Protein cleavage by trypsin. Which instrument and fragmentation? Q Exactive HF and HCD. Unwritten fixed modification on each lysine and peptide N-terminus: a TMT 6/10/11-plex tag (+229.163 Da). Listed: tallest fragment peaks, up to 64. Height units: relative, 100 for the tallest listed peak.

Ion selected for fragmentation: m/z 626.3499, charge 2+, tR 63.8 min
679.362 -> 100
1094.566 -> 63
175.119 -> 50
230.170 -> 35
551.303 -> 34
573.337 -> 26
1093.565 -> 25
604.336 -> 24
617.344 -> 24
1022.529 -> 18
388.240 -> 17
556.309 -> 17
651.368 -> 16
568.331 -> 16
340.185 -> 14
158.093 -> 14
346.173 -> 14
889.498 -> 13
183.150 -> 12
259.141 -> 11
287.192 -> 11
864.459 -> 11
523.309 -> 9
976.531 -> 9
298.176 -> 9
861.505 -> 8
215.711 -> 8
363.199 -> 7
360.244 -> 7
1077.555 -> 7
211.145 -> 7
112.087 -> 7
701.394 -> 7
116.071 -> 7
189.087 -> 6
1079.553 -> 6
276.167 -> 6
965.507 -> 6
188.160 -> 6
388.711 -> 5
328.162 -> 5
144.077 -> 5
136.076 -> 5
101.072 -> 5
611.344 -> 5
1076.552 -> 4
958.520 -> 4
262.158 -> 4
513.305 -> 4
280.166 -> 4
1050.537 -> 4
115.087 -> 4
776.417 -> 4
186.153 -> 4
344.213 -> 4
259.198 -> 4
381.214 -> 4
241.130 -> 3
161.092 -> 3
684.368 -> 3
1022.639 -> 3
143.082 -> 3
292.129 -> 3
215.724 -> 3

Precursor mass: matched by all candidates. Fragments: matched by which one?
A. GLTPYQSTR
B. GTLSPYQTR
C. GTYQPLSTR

Pick C, GTYQPLSTR. Per candidate, the matched b and y ions number 7 for A, 7 for B and 14 for C.

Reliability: near certain, 99%
Fragment assignments: 175.12: y1+; 276.17: y2+; 363.20: y3+; 573.34: y5+; 701.39: y6+; 864.46: y7+; 965.51: y8+; 287.19: b1+; 388.24: b2+; 551.30: b3+; 679.36: b4+; 776.42: b5+; 889.50: b6+; 976.53: b7+; 158.09: y1-NH3+; 259.14: y2-NH3+; 346.17: y3-NH3+; 556.31: y5-NH3+; 684.37: y6-NH3+; 958.52: b7-H2O+; 259.20: a1+; 360.24: a2+; 523.31: a3+; 651.37: a4+; 861.51: a6+; 617.34: precursor-H2O++; 161.09: internal-ST-CO; 183.15: internal-PL-CO; 189.09: internal-ST; 211.15: internal-PL; 280.17: internal-PLS-H2O; 292.13: internal-YQ; 298.18: internal-PLS; 101.07: imm Q; 112.09: imm R-NH3; 136.08: imm Y; 230.17: whole tag